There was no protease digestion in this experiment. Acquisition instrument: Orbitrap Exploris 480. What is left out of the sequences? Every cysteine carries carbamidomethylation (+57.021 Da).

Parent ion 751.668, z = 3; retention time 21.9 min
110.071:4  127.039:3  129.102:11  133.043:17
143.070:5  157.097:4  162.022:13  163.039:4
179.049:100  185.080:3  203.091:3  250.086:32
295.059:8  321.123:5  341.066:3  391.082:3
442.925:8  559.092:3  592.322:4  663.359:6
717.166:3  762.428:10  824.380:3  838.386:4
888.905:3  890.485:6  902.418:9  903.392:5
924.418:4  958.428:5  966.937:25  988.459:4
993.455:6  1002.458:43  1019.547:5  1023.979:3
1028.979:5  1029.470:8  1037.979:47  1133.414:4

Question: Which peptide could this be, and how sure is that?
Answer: GVLQGHAVQETDDTSHQEAAC
Estimated confidence: firm, 99%

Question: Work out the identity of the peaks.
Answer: 179.049 -> y1 +C; 250.086 -> y2 +A; 321.123 -> y3 +A; 1133.414 -> y10; 157.097 -> b2 +GV; 592.322 -> b6; 663.359 -> b7 +A; 762.428 -> b8 +V; 890.485 -> b9 +Q; 838.386 -> b16++; 902.418 -> b17++ +Q; 966.937 -> b18++ +E; 1002.458 -> b19++ +A; 1037.979 -> b20++ +A; 958.428 -> b18-NH3++; 993.455 -> b19-H2O++; 1028.979 -> b20-H2O++; 1029.470 -> b20-NH3++; 129.102 -> a2; 110.071 -> imm. H; 133.043 -> imm. C(cam)

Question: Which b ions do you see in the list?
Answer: b2, b6, b7, b8, b9, b16, b17, b18, b19 and b20.

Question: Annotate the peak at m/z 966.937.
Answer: Peak at m/z 966.937, assigned b18++: the first 18 residues (GVLQGHAVQETDDTSHQE), charge 2+.

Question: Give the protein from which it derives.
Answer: Alpha-1-antiproteinase (SERPINA1, P34955, Bos taurus), residues 25 to 45.

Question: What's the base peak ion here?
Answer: The ion at m/z 179.049 is y1, corresponding to the last residue (C), charge 1+.